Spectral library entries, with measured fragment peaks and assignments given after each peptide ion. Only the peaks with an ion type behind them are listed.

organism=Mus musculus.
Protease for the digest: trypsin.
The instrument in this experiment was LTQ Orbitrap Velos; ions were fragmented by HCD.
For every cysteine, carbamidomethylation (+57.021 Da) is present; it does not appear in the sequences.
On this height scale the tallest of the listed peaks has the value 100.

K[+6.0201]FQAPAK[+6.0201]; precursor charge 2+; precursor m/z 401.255
120.081 12 immonium F
135.123 100 y1-18
136.107 31 y1-17
153.133 42 y1
224.170 10 y2
264.181 5 b2-18
265.164 4 b2-17
303.212 7 y3-18
321.223 61 y3
347.173 9 internal FQA
374.249 4 y4-18
392.261 22 y4
392.742 14 precursor-17(2+)
464.258 9 b4-17
481.286 15 b4
503.297 14 y5-17
520.320 8 y5
632.349 5 b6-17
667.386 35 y6
Reliability: very high, 99%

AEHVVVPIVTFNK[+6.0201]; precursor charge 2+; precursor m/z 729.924
110.072 72 immonium H
120.081 44 immonium F
135.123 25 y1-18
153.133 13 y1
183.150 10 internal PI-28
197.128 7 internal VP
201.124 7 internal VT
209.140 24 internal HV-28
211.144 16 internal PI
237.135 23 internal HV
250.150 9 y2-17
267.109 10 internal EH
267.176 26 y2
310.213 14 internal VPI
320.136 20 b3-18
336.203 8 internal HVV
338.146 100 b3
355.224 21 y6-18(2+)
366.706 8 b7(2+)
409.219 18 a4
411.262 8 internal PIVT
414.244 12 y3
435.271 7 internal HVVV
437.215 46 b4
515.293 29 y4
536.283 42 b5
614.357 13 y5
629.883 10 y11(2+)
635.353 32 b6
824.497 46 y7
845.494 7 b8
923.563 20 y8
1022.631 30 y9
1121.701 9 y10
Reliability: very high, 99%